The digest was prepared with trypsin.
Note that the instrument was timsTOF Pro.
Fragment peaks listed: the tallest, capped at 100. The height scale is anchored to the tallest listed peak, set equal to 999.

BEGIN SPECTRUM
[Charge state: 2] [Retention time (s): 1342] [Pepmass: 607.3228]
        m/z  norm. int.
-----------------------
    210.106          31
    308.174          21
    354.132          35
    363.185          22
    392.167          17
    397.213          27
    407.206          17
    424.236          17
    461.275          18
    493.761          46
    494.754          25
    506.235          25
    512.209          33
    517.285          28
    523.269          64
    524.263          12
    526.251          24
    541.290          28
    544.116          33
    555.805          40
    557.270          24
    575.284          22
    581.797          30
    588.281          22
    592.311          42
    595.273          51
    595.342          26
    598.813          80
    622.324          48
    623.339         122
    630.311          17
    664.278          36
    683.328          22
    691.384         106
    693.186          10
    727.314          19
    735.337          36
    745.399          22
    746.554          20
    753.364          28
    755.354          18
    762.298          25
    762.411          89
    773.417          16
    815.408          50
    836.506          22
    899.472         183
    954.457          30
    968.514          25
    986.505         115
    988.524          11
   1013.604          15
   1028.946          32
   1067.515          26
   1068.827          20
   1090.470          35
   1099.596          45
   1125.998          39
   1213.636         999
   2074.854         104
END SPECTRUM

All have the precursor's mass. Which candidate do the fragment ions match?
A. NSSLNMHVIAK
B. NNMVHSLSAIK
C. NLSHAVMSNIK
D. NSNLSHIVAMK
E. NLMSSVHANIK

(C)

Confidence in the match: 99%
Peak labels: y4 (461.275); y9^2+ (493.761); b5-17 (506.235); b5 (523.269); y10-18^2+ (541.290); y5-17 (575.284); y5 (592.311); prec-17^2+ (598.813); b6 (622.324); y6 (691.384); y7-17 (745.399); b7 (753.364); y7 (762.411); y8 (899.472); b9 (954.457); y9-18 (968.514); y9 (986.505); b10 (1067.515); y10 (1099.596); prec (1213.636)